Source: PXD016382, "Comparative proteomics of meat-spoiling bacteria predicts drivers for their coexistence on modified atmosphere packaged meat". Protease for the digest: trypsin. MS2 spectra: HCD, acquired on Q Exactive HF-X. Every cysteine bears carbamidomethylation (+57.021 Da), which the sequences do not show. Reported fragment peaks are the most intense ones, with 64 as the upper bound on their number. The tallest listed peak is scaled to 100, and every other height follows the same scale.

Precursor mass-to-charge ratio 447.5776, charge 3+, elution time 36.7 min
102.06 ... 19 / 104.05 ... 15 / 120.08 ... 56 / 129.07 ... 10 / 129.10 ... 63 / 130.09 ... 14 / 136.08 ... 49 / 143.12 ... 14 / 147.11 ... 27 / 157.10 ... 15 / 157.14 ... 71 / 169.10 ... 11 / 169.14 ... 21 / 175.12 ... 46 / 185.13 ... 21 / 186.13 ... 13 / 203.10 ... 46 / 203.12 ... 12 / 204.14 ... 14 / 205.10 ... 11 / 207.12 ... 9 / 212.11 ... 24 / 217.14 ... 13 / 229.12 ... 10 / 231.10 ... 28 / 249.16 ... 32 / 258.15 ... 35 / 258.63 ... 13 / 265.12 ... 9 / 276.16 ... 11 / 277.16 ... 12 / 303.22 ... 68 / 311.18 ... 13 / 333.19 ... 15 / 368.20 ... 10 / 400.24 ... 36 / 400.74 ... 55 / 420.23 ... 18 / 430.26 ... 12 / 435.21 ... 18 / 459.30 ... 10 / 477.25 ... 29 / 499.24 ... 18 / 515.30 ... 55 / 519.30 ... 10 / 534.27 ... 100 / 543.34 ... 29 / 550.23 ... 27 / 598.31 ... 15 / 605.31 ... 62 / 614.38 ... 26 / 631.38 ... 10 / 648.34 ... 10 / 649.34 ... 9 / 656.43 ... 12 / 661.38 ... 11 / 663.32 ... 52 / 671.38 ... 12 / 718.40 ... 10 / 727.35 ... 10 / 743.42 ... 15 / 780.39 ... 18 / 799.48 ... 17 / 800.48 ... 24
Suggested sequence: PNVGMVEVPDKR
Conf.: 0.99
Formula: C57H97N17O18S; Precursor error: +14.3 ppm; Matched intensity: 23%; Cleavages seen: 9 of 11; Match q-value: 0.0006; Protein match: Ribosome-binding ATPase YchF (ychF, A0A2R8A441); Position in protein: 39-50; Species: Carnobacterium divergens; Observed mass: 1339.711 Da
Peak annotations: 175.12 y1 +R | 303.22 y2 +K | 515.30 y4 +PD | 258.15 y4 2+ | 614.38 y5 +V | 743.42 y6 +E | 212.11 b2 +PN | 311.18 b3 +V | 368.20 b4 +G | 499.24 b5 +M | 598.31 b6 +V | 727.35 b7 +E | 102.06 imm. E | 104.05 imm. M